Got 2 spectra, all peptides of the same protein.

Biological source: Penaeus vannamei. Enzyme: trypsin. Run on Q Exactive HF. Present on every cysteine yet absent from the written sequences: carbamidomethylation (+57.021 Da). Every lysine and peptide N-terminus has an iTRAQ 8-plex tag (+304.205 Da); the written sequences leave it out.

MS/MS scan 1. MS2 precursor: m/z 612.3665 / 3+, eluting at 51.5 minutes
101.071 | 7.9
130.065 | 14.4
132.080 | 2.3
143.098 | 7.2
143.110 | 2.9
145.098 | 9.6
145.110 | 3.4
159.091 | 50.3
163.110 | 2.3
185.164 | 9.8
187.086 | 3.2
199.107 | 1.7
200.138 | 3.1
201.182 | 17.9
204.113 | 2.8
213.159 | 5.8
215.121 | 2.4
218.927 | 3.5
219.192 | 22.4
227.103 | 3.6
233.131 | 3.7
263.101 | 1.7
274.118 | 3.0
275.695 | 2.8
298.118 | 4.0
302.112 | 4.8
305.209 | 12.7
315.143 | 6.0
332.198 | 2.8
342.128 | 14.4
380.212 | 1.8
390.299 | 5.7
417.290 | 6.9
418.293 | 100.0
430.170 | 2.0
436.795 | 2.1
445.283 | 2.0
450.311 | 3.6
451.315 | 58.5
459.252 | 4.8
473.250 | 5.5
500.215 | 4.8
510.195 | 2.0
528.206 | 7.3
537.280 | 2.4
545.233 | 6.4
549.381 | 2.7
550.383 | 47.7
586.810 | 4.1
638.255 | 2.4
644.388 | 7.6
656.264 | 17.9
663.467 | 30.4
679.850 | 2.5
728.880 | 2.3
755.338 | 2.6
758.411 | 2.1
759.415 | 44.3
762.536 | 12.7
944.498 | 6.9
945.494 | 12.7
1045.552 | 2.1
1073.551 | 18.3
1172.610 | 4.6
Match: LPEDWQVLVK
Conf.: 99%
Peaks accounted for: 101.071 = immonium Q, 159.091 = immonium W, 185.164 = internal-VL-CO, 199.107 = internal-PE-CO, 213.159 = internal-VL, 227.103 = internal-PE, 274.118 = internal-DW-CO, 275.695 = y2^2, 302.112 = internal-DW, 305.209 = cleaved tag, 315.143 = internal-WQ, 342.128 = internal-PED, 390.299 = a1, 418.293 = b1, 430.170 = internal-DWQ, 451.315 = y1, 528.206 = internal-PEDW, 550.383 = y2, 644.388 = b3, 656.264 = internal-PEDWQ, 663.467 = y3, 759.415 = b4, 762.536 = y4, 945.494 = b5, 1045.552 = a6, 1073.551 = b6, 1172.610 = b7

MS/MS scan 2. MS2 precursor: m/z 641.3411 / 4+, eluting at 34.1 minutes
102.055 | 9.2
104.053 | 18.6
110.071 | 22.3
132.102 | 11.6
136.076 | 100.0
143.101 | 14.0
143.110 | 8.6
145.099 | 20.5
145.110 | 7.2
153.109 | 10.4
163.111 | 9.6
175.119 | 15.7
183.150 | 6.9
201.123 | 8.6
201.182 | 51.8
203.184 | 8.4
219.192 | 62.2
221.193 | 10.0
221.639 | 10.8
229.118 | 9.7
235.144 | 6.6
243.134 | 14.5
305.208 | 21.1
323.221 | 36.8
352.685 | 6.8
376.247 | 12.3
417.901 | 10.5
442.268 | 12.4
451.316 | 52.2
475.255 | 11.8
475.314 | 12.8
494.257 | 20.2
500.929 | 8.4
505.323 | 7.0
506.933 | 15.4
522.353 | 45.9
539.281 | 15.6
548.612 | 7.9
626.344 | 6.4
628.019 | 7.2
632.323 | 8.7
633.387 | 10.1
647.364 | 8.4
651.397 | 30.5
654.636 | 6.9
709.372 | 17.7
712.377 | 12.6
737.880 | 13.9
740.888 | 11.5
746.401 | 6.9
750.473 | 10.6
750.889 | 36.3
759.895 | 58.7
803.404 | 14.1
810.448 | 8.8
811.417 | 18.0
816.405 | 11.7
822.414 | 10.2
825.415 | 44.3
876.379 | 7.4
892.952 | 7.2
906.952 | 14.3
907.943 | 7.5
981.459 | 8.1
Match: AVIHYRDEETMYVEAK
Conf.: 99%
Peaks accounted for: 102.055 = immonium E, 104.053 = immonium M, 110.071 = immonium H, 136.076 = immonium Y, 201.123 = internal-VE-CO, 229.118 = internal-VE, 376.247 = b1, 451.316 = y1, 475.314 = b2, 505.323 = y2-NH3, 506.933 = b10^3, 522.353 = y2, 633.387 = y3-H2O, 651.397 = y3, 709.372 = b9^2, 750.473 = y4, 750.889 = b10-H2O^2, 759.895 = b10^2, 816.405 = b11-H2O^2, 825.415 = b11^2, 906.952 = b12^2

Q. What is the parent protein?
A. Arp2/3 complex 34 kDa subunit (C7M84_015040, A0A423SRV7).

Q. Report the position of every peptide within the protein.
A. LPEDWQVLVK (103-112), AVIHYRDEETMYVEAK (144-159).

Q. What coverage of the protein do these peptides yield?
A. The coverage comes to 26 of 305 residues, or 9%.